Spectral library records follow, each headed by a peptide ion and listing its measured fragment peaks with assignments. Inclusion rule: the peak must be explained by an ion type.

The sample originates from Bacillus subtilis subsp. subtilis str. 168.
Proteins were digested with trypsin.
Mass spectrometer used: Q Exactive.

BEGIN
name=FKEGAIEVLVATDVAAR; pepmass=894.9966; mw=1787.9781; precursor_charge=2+
m/z	I	assignment
120.081	9	immonium F
175.120	10	y1
276.170	44	b2
405.214	25	b3
416.264	29	y4
533.271	11	b5
632.340	10	y6
646.356	28	b6
703.376	40	y7
802.439	47	y8
874.476	29	b8
915.523	63	y9
987.538	18	b9
1014.599	26	y10
1143.636	100	y11
1256.714	52	y12
1327.749	16	y13
1384.764	63	y14
1513.813	30	y15
END
How sure: 99%

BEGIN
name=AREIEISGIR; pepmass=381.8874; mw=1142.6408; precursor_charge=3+
m/z	I	assignment
102.055	15	immonium E
112.087	3	immonium R-17
158.092	10	y1-17
173.128	4	int. IS-28
175.119	34	y1
201.124	3	int. IS
211.119	9	b2-17
228.146	7	b2
258.144	4	int. ISG
271.177	6	y2-17
288.204	5	y2
328.198	4	y3-17
329.194	8	a3
345.224	37	y3
357.188	25	b3
415.233	3	y4-17
432.257	100	y4
442.281	13	a4
470.272	30	b4
545.343	22	y5
571.320	23	a5
599.314	70	b5
656.370	4	y6-18
END
How sure: 99%

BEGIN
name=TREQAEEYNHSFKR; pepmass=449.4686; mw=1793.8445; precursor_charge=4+
m/z	I	assignment
102.055	100	immonium E
110.072	76	immonium H
136.076	69	immonium Y
173.093	61	int. AE-28
175.119	87	y1
183.077	17	int. AE-18
201.088	35	int. AE
241.130	19	b2-17
249.127	16	b4-18^2
258.158	16	b2
337.692	20	y5^2
387.201	41	b3
515.258	78	b4
537.317	69	y4
558.298	15	a5
586.294	35	b5
674.373	22	y5
788.412	15	y6
951.481	32	y7
1062.512	50	y8-18
1191.550	44	y9-18
END
How sure: 99%

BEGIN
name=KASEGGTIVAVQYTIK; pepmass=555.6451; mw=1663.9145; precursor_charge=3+
m/z	I	assignment
101.072	13	immonium Q
102.056	18	immonium E
129.103	45	y1-18
130.087	19	y1-17
136.076	51	immonium Y
143.119	42	int. VA-28
147.114	27	y1
171.114	28	int. VA
187.145	16	int. TI-28
215.141	11	int. TI
228.137	13	int. VQ
265.121	9	int. YT
299.175	14	int. AVQ
361.246	21	y3
524.309	29	y4
613.298	42	b7-18
631.305	69	b7
635.346	21	y5-17
652.371	40	y5
726.375	17	b8-18
744.393	100	b8
751.441	62	y6
822.477	85	y7
843.467	18	b9
914.496	15	b10
921.547	37	y8
END
How sure: 99%

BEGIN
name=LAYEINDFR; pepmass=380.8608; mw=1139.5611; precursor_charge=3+
m/z	I	assignment
102.055	5	immonium E
120.081	15	immonium F
136.076	84	immonium Y
157.134	20	a2
158.093	7	y1-17
175.119	32	y1
185.128	27	b2
207.113	11	int. AY-28
235.108	8	int. AY
263.104	5	int. DF
293.113	12	int. YE
322.188	100	y2
437.215	18	y3
534.230	9	y4-17
551.257	12	y4
END
How sure: 99%